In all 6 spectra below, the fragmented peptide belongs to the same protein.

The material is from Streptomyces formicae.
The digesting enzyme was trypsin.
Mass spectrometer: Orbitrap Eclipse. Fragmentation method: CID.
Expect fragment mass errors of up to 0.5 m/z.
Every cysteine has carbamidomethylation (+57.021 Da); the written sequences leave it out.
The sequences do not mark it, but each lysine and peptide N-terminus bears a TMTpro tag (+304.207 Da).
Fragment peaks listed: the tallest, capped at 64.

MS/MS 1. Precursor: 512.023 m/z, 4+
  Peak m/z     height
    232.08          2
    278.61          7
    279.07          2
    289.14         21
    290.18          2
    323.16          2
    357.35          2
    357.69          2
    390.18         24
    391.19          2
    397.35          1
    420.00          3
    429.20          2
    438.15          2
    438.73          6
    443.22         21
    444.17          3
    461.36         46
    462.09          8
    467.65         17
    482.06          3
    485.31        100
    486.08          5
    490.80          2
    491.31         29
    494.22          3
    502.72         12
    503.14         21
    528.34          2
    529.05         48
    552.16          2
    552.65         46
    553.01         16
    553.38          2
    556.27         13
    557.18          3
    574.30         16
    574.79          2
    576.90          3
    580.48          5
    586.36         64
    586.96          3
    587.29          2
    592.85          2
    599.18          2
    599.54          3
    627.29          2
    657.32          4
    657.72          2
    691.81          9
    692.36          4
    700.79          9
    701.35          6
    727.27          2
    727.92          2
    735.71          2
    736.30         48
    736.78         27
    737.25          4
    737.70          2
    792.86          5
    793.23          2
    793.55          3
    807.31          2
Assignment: RHDLATGEESALATGGR
How sure: 99%
Assigned peaks: 586.36: b14+++, 736.30: b11++, 529.05: y16+++ or b12+++, 461.36: b1+ or y5+, 552.65: b13+++, 390.18: y4+, 443.22: y5-H2O+, 289.14: y3+, 467.65: b10+++, 574.30: y6+, 556.27: y6-H2O+, 700.79: b10++, 691.81: b10-H2O++, 657.32: b9++, 557.18: y6-H2O+ M+1, 592.85: b8++, 391.19: y4+ M+1

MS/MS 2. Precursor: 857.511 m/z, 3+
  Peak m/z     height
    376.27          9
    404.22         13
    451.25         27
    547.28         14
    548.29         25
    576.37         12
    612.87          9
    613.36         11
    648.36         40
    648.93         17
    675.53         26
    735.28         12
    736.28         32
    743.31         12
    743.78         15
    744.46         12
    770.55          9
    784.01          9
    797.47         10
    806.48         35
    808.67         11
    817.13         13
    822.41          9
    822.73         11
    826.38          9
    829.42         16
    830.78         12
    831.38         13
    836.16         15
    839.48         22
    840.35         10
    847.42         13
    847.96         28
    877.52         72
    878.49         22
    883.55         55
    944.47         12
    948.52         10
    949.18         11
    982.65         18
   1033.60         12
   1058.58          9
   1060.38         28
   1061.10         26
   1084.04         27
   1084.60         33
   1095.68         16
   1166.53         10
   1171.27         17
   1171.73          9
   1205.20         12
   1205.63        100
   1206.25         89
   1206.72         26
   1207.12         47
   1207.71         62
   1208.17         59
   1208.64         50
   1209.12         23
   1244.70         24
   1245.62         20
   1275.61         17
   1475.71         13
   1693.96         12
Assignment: VTAVMAPWDAELVKK
How sure: 99%
Assigned peaks: 877.52: b6+, 1207.71: y5-NH3+, 883.55: y2+, 648.36: y6++, 806.48: b5+, 1084.60: y14++, 847.96: y9++, 451.25: y1+, 1061.10: b14++, 675.53: b4+, 548.29: a3+ or y4++, 878.49: b6+ M+1, 982.65: y3+, 1275.61: b9+, 1095.68: y4+, 1475.71: b11+, 404.22: b1+, 576.37: b3+, 1033.60: y13++, 1693.96: y9+, 948.52: y11++, 612.87: y5++, 376.27: a1+

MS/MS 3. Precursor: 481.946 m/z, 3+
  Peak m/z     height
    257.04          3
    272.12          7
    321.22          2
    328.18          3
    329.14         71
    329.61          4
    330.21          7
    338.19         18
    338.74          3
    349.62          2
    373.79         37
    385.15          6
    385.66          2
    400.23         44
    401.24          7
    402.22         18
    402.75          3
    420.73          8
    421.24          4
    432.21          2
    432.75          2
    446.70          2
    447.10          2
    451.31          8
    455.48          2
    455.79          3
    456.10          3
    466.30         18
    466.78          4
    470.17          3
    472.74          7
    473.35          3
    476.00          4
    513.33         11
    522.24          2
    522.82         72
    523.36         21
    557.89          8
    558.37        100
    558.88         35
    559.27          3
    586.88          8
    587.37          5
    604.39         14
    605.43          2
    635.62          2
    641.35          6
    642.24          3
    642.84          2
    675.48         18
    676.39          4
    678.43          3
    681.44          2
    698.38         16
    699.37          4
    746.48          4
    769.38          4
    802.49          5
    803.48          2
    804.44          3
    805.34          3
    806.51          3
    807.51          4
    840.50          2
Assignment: EAVAAGQLAGPR
How sure: 99%
Assigned peaks: 558.37: b9++, 522.82: b8++, 329.14: y3+, 400.23: y4+, 373.79: b5++, 402.22: b6++, 466.30: b7++, 675.48: b4+, 338.19: b4++, 698.38: y7+, 604.39: b3+, 513.33: y5+, 586.88: b10++, 420.73: y9++, 272.12: y2+, 401.24: y4+ M+1, 641.35: y6+, 769.38: y8+, 699.37: y7+ M+1, 676.39: b4+ M+1, 746.48: b5+, 642.24: y6+ M+1, 840.50: y9+, 605.43: b3+ M+1, 321.22: y6++

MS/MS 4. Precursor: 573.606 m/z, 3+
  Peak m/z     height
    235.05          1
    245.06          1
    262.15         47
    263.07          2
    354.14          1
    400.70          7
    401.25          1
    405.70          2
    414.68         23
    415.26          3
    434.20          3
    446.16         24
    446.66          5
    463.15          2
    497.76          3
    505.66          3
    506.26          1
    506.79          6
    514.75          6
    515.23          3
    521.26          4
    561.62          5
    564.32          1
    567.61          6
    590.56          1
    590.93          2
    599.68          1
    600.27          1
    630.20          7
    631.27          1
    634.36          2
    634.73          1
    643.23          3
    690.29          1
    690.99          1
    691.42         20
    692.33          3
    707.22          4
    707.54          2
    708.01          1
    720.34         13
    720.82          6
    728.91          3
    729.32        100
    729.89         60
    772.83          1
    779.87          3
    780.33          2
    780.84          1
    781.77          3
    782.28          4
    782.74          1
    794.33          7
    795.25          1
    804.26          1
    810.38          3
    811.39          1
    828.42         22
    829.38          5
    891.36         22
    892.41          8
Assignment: EAADHPSWSGDSR
How sure: 99%
Assigned peaks: 729.32: b11++, 262.15: y2+, 446.16: y8++, 414.68: b5++, 828.42: b5+, 891.36: y8+, 691.42: b4+, 720.34: b11-H2O++, 892.41: y8+ M+1, 794.33: y7+, 506.79: b7++, 514.75: y9++, 829.38: b5+ M+1, 707.22: y6+, 521.26: y5+, 692.33: b4+ M+1, 810.38: b5-H2O+, 497.76: b7-H2O++, 795.25: y7+ M+1, 811.39: b5-H2O+ M+1

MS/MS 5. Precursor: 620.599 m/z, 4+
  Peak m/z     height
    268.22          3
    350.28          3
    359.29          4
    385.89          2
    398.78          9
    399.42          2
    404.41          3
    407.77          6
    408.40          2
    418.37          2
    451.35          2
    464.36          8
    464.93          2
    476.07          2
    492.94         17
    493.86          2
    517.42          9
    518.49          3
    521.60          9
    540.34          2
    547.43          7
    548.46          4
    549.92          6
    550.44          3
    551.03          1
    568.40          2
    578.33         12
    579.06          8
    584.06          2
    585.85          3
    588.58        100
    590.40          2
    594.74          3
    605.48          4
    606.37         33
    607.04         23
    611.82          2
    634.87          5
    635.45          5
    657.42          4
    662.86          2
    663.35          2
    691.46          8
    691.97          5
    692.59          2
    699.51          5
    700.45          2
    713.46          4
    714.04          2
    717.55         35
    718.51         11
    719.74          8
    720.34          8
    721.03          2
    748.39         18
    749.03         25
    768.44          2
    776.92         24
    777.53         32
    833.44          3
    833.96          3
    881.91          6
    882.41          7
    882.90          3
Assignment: VLVTPLGGGGLPGRPSWSPDGR
How sure: 98%
Assigned peaks: 588.58: a3+ or y18+++, 717.55: b4+ or y6+, 606.37: y11++, 776.92: y16++, 748.39: y15++, 492.94: b7++, 578.33: b10++, 521.60: b8++, 517.42: b2+, 720.34: y14++, 691.46: y13++, 833.44: y17++, 404.41: b1+, 518.49: b2+ M+1, 662.86: y12++

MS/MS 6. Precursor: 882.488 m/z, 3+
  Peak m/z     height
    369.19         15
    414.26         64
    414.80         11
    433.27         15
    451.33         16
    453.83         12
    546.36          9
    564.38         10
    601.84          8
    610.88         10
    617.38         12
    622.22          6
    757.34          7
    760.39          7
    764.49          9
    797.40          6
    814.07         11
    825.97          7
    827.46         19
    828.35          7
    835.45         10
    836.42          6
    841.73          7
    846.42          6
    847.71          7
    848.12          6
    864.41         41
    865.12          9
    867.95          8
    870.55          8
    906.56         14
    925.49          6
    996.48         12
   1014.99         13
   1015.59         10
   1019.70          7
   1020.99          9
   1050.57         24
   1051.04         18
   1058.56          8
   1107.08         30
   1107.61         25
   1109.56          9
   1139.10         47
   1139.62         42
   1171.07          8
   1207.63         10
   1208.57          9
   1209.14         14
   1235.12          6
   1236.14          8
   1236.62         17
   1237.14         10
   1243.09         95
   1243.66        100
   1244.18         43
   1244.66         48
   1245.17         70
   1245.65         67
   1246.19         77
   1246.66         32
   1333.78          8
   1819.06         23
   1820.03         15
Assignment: QIAFAALNSLWLADTSGGRPPR
How sure: 99%
Assigned peaks: 414.26: y8++, 1139.10: b19++, 1107.08: y21++, 1050.57: y20++, 1819.06: b14+, 827.46: y8+, 1236.62: b21++, 369.19: y3+, 1820.03: b14+ M+1, 433.27: b1+, 906.56: b6+, 1014.99: y19++, 453.83: b6++, 617.38: b3+, 996.48: y10-NH3+, 814.07: y15++, 835.45: b5+, 610.88: b9++, 764.49: b4+, 1109.56: y11-NH3+, 546.36: b2+, 1333.78: b10+, 870.55: y16++, 1019.70: b7+, 760.39: b11++, 757.34: y14++, 828.35: y8+ M+1, 836.42: b5+ M+1, 925.49: y9-NH3+

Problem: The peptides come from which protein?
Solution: TolB protein (KY5_0227c, A0A291Q171).

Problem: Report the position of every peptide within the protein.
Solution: QIAFAALNSLWLADTSGGRPPR (379-400), RHDLATGEESALATGGR (437-453), VLVTPLGGGGLPGRPSWSPDGR (486-507), EAADHPSWSGDSR (595-607), EAVAAGQLAGPR (744-755), VTAVMAPWDAELVKK (900-914).

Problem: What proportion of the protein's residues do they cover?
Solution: The covered part amounts to 101 of 1080 residues (9%).